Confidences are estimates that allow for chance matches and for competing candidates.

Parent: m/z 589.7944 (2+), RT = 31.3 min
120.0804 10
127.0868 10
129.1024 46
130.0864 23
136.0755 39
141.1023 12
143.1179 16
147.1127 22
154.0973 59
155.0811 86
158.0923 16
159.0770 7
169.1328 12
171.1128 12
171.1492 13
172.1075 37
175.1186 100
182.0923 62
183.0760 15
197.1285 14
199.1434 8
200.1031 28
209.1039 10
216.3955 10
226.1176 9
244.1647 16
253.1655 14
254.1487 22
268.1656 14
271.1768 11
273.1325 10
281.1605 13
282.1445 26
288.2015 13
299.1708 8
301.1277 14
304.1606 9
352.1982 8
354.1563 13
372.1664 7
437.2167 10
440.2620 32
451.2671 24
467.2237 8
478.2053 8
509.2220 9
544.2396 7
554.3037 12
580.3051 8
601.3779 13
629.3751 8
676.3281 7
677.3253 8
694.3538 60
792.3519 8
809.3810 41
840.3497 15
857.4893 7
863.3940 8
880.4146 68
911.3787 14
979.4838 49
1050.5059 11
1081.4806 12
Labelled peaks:
175.12 y1+
288.20 y2+
451.27 y3+
580.31 y4+
694.35 y5+
809.38 y6+
880.41 y7+
979.48 y8+
1050.51 y9+
200.10 b2+
299.17 b3+
158.09 y1-NH3+
676.33 y5-H2O+
677.33 y5-NH3+
792.35 y6-NH3+
863.39 y7-NH3+
182.09 b2-H2O+
183.08 b2-NH3+
281.16 b3-H2O+
282.14 b3-NH3+
352.20 b4-H2O+
467.22 b5-H2O+
172.11 a2+
271.18 a3+
143.12 internal-AV-CO
171.11 internal-AV
136.08 Imm-Y
Rank 1: QAVADNEYLR - confident
PTMs: none; Formula: C50H79N15O18; Matched intensity: 53%; Taxon: Proteus mirabilis

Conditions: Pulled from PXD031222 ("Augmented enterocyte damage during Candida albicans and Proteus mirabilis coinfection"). Species listed for the study: Candida albicans and Proteus mirabilis HI4320. The proteins had been digested by trypsin. The measurements were made on Q Exactive HF.